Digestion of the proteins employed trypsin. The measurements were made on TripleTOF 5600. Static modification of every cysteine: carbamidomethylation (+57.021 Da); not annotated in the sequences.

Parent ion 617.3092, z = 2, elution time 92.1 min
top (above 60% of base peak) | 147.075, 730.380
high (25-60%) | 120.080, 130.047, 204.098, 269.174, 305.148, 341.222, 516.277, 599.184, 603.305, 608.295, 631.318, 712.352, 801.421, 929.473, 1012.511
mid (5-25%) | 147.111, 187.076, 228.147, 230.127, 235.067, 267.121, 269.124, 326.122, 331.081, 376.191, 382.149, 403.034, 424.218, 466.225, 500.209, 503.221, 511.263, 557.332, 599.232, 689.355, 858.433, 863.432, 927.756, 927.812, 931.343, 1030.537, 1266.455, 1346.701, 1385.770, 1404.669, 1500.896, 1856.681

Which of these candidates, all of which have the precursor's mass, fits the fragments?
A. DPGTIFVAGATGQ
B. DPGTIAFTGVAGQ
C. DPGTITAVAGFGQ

A

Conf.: 0.99
Fragment assignments: y1 at 147.08; y2 at 204.10; y3 at 305.15; y7 at 603.31; b6 at 631.32; b7 at 730.38; b8 at 801.42; b9 at 858.43; b10 at 929.47; b11 at 1030.54; y1-17 at 130.05; b5-18 at 466.23; b7-18 at 712.35; b11-18 at 1012.51; precursor-18(2+) at 608.30; immonium F at 120.08